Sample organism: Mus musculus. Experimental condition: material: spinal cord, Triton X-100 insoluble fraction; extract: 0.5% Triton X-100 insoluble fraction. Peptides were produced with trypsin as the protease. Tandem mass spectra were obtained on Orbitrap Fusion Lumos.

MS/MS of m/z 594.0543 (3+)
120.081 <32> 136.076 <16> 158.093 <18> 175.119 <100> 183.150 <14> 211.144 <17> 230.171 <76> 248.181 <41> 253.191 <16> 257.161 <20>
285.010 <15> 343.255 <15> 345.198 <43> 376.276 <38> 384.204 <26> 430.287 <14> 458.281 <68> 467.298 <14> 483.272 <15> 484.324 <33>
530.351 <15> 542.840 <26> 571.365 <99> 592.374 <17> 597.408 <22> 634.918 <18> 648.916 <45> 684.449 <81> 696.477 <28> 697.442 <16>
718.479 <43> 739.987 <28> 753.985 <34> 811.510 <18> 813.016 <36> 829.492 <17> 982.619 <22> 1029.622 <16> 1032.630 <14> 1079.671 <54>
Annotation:
120.081  immonium F
158.093  y1-17
175.119  y1
183.150  internal LP-28
211.144  internal LP
230.171  intact tag
257.161  y2-17
345.198  b1
430.287  a2
458.281  b2
467.298  y4-17
484.324  y4
542.840  b7(2+)
571.365  b3
592.374  b8(2+)
597.408  y5
648.916  b9(2+)
684.449  b4
696.477  y6
697.442  b10(2+)
718.479  y12(2+)
753.985  b11(2+)
982.619  y8-17
1079.671  y9-17
Plausible peptides: {"(+229.16)-DIILPFRVIPLVR": "99%"}
PTMs: a TMT 6/10/11-plex tag on the N-terminus | Theoretical neutral mass: 1779.1338 Da | Mass error: +4.1 ppm | Explained intensity: 73% | Bonds covered: 10 of 12 | Protein match: AP-2 complex subunit mu (Ap2m1, P84091) | Organism: Mus musculus | Order not shown by the fragments: P5-R7